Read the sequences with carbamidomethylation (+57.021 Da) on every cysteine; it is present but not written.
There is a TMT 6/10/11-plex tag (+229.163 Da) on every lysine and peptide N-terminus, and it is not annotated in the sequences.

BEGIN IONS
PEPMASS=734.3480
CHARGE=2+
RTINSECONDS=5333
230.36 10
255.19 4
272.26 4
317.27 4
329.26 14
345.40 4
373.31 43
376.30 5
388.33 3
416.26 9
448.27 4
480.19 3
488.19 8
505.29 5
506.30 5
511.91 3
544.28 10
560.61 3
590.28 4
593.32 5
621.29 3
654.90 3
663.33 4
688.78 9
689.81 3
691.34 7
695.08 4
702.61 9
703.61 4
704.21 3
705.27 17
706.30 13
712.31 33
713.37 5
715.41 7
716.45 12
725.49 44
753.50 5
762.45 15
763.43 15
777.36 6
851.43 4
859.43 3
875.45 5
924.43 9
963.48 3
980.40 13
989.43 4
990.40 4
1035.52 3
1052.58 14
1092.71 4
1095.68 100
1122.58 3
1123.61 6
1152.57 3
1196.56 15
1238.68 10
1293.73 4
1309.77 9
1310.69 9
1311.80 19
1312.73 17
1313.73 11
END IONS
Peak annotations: [(255.19, "y2-NH3"), (272.26, "y2"), (373.31, "y3"), (388.33, "a1"), (416.26, "b1"), (488.19, "y4"), (544.28, "b2"), (663.33, "a3"), (691.34, "b3"), (725.49, "parent-H2O^2"), (777.36, "y6"), (851.43, "b4"), (924.43, "y7"), (963.48, "b5-NH3"), (980.40, "b5"), (1035.52, "y8-NH3"), (1052.58, "y8"), (1095.68, "b6"), (1196.56, "b7"), (1293.73, "b8")]
Match: WQFCEDTPR, 0.99
PTMs: only the fixed ones
Chemical formula: C62[13C]4H95N16[15N]O19S
Calculated monoisotopic mass: 1466.6815 Da
Precursor mass error: -0.1 ppm
Bond coverage: 8 of 8
Protein: Uncharacterized protein (PAPYR_799, A0ABQ8UUH3)
Protein positions: 58-66
Protein's organism: Paratrimastix pyriformis
Measured neutral mass: 1466.681 Da
Order not shown by the fragments: none

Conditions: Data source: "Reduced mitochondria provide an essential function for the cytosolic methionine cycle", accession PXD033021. Taxonomy: Paratrimastix pyriformis. Proteolysis: trypsin. Spectra were recorded on Orbitrap Fusion using CID fragmentation. The fragment scans are low resolution (about ±0.5 m/z).